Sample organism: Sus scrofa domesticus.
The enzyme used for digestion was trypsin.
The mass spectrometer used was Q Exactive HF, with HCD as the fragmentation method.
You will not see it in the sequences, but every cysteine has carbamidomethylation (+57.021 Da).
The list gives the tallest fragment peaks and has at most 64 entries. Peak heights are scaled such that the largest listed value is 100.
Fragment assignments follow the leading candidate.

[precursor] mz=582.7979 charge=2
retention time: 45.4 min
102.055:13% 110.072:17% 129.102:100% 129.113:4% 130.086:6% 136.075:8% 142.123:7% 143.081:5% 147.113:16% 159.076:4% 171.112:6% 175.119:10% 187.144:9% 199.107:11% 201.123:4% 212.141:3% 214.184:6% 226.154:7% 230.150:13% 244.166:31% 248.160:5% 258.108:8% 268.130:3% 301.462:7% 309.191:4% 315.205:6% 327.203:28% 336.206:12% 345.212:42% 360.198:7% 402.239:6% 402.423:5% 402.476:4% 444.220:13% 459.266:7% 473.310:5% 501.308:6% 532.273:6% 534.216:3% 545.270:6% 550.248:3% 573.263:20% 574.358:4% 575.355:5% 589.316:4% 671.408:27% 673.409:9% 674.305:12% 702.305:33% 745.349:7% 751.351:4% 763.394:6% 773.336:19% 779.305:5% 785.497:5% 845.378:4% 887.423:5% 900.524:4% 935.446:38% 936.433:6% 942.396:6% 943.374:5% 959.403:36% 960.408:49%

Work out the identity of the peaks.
{"y1 +K": 147.113, "y2 +P": 244.166, "y3 +A": 315.205, "y4 +S": 402.239, "y5 +V": 501.308, "y7 +FD": 763.394, "y9 +GD": 935.446, "y10++ +K": 532.273, "b2 +TK": 230.150, "y1-H2O": 129.102, "y1-NH3": 130.086, "y2-H2O": 226.154, "b2-H2O": 212.141, "b7-H2O": 745.349}

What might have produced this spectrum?
TKGDFDVSAPK
Match confidence: 99%
Lower-ranked matches: -
Probable co-eluting peptide: RSAEEEAADLPTKPTK, 3+, precursor 581.63. Ions: y2 248.160, y3 345.212, b4 444.220, y4 473.310, b5 573.263, y5 574.358, y6 671.408, b6 702.305, b9 959.403